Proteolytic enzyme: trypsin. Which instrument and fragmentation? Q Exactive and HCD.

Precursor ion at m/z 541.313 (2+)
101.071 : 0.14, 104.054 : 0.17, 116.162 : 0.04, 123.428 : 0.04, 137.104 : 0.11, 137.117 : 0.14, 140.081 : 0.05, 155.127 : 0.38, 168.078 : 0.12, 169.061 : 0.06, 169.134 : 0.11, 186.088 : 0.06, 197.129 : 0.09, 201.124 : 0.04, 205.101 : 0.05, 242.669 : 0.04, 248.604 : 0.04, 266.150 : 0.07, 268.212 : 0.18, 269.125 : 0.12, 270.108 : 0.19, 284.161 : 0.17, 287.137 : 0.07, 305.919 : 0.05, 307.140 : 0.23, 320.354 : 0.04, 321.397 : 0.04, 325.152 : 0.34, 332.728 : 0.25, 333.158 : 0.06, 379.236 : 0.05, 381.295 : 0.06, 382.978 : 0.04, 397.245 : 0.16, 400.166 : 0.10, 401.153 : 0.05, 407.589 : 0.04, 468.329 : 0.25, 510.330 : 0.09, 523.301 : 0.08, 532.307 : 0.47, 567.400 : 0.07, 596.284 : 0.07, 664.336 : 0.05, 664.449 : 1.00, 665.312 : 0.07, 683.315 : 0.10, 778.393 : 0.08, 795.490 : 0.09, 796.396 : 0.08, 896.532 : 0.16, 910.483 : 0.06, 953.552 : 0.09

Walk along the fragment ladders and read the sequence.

The 2+ precursor ion, m/z 541.313, has neutral mass 1080.611 Da.

The y-ion series, read from the C-terminus, with a start of 19.018 (water plus a proton):
y1 155.127: +136.109 = K(+8.01)
y2 268.212: +113.085 = L/I
y3 381.295: +113.083 = L/I
y4 468.329: +87.034 = S
y5 567.400: +99.071 = V
y6 664.449: +97.049 = P
y7 795.490: +131.041 = M
y8 896.532: +101.042 = T
y9 953.552: +57.020 = G
Subtract the last y ion from the whole peptide (MH+): 128.07 = Q

b ions, from the N-terminus, starting at a proton (1.007):
b2 186.088: +185.081 = tentatively A + N, or G + Q, order unknown
b3 287.137: +101.049 = T

Match = QGTMPVSLLK[+8.0142], mass (calc.) = 1080.609 Da. The masses do not tell L from I, so that choice is not read from the ladders.

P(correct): 99%
Explained peaks: 664.449 y6, 532.307 precursor-H2O++, 155.127 y1, 332.728 y6++, 468.329 y4, 270.108 b3-NH3, 268.212 y2, 104.054 Imm-M, 284.161 int. PVS, 397.245 int. PVSL, 896.532 y8, 137.117 y1-H2O, 101.071 a1, 269.125 b3-H2O, 168.078 b2-H2O, 169.134 int. PV-CO, 400.166 b4-H2O, 683.315 b7-H2O, 795.490 y7, 953.552 y9, 197.129 int. PV, 510.330 int. PVSLL, 796.396 b8-H2O, 596.284 b6-H2O, 266.150 int. PVS-H2O, 287.137 b3, 567.400 y5, 381.295 y3, 186.088 b2, 910.483 b9-NH3, 169.061 b2-NH3, 401.153 b4-NH3, 201.124 int. SL